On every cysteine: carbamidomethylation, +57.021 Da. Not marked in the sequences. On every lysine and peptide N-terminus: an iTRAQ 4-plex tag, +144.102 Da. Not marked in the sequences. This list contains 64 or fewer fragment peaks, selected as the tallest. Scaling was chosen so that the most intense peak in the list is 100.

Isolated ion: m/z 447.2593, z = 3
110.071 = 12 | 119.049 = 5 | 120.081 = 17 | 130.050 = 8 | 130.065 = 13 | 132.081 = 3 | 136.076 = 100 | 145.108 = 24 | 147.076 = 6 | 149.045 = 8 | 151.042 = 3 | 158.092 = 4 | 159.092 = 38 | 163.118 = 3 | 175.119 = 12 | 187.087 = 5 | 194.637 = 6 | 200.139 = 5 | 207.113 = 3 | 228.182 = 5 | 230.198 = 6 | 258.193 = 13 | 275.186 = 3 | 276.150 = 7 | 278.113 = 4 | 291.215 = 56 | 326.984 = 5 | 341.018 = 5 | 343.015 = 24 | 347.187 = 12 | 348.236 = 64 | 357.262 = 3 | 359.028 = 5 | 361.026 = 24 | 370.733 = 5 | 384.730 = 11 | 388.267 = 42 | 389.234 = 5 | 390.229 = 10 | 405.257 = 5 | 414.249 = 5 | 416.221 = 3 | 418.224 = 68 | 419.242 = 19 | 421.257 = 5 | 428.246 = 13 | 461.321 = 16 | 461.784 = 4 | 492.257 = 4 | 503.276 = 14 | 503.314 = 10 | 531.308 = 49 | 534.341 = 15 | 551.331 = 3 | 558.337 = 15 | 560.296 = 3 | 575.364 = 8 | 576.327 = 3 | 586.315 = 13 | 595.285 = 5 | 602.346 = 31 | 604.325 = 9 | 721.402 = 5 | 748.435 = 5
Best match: MAALAYNLGK 99%
Calculated monoisotopic mass: 1338.7573 Da
Backbone bonds with an ion: 9 of 9
Protein match: N-acetylneuraminate (7)9-O-acetyltransferase (Casd1, Q7TN73)
Labelled peaks: 291.215 [y1], 348.236 [y2], 461.321 [y3], 575.364 [y4], 276.150 [b1], 347.187 [b2], 418.224 [b3], 531.308 [b4], 602.346 [b5], 558.337 [y4-17], 721.402 [y5-17], 390.229 [a3], 503.314 [a4], 278.113 [int YN], 136.076 [imm Y], 145.108 [intact tag]

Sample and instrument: Sample organism: Mus musculus. Experimental condition: material: sperm; itraq mix: Cmtm4 knockout and wild type. Digestion protease: trypsin. The data come from Q Exactive.